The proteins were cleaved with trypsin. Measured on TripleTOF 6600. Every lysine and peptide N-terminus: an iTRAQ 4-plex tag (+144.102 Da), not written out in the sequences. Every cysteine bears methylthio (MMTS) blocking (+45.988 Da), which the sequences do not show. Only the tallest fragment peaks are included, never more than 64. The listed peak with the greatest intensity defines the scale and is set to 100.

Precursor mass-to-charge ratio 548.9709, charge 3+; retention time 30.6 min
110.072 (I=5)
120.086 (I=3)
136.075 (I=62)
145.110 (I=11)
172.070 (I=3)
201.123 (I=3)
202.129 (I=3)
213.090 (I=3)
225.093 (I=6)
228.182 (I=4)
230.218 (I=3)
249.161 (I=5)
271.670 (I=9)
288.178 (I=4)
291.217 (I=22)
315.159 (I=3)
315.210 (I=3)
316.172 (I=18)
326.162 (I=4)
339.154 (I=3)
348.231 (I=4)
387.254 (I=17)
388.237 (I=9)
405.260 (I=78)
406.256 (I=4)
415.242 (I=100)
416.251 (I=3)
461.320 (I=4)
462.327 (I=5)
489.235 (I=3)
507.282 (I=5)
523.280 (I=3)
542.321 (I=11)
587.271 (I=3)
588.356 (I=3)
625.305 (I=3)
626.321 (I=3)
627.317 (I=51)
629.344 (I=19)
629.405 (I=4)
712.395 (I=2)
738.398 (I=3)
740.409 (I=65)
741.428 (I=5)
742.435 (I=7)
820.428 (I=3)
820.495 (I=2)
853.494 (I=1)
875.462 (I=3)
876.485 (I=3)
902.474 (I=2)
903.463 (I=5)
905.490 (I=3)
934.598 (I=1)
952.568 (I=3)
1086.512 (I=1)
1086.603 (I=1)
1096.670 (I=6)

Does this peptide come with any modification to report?
No.

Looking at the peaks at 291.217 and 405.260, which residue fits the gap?
Difference 114.043, in line with asparagine (N) (residue mass 114.043).

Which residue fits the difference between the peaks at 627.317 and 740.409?
For a gap of 113.092, the match is leucine or isoleucine (L/I), with residue mass 113.084.

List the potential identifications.
GNVPDLYLSHNK (99%)

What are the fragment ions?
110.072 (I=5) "imm H"
120.086 (I=3) "n/a"
136.075 (I=62) "imm Y"
145.110 (I=11) "cleaved tag"
172.070 (I=3) "n/a"
201.123 (I=3) "int(LS)"
202.129 (I=3) "b1"
213.090 (I=3) "n/a"
225.093 (I=6) "n/a"
228.182 (I=4) "n/a"
230.218 (I=3) "n/a"
249.161 (I=5) "n/a"
271.670 (I=9) "n/a"
288.178 (I=4) "a2"
291.217 (I=22) "y1"
315.159 (I=3) "n/a"
315.210 (I=3) "n/a"
316.172 (I=18) "b2"
326.162 (I=4) "n/a"
339.154 (I=3) "n/a"
348.231 (I=4) "n/a"
387.254 (I=17) "a3"
388.237 (I=9) "y2-NH3"
405.260 (I=78) "y2"
406.256 (I=4) "n/a"
415.242 (I=100) "b3"
416.251 (I=3) "n/a"
461.320 (I=4) "n/a"
462.327 (I=5) "n/a"
489.235 (I=3) "int(PDLY)"
507.282 (I=5) "n/a"
523.280 (I=3) "n/a"
542.321 (I=11) "y3"
587.271 (I=3) "n/a"
588.356 (I=3) "n/a"
625.305 (I=3) "n/a"
626.321 (I=3) "n/a"
627.317 (I=51) "b5"
629.344 (I=19) "y4"
629.405 (I=4) "n/a"
712.395 (I=2) "n/a"
738.398 (I=3) "n/a"
740.409 (I=65) "b6"
741.428 (I=5) "n/a"
742.435 (I=7) "y5"
820.428 (I=3) "n/a"
820.495 (I=2) "n/a"
853.494 (I=1) "n/a"
875.462 (I=3) "n/a"
876.485 (I=3) "n/a"
902.474 (I=2) "n/a"
903.463 (I=5) "b7"
905.490 (I=3) "y6"
934.598 (I=1) "n/a"
952.568 (I=3) "n/a"
1086.512 (I=1) "n/a"
1086.603 (I=1) "n/a"
1096.670 (I=6) "n/a"

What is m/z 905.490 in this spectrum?
m/z 905.490 is identified as y6, representing the last 6 residues (YLSHNK), charge 1+.

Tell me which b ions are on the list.
b1, b2, b3, b5, b6 and b7.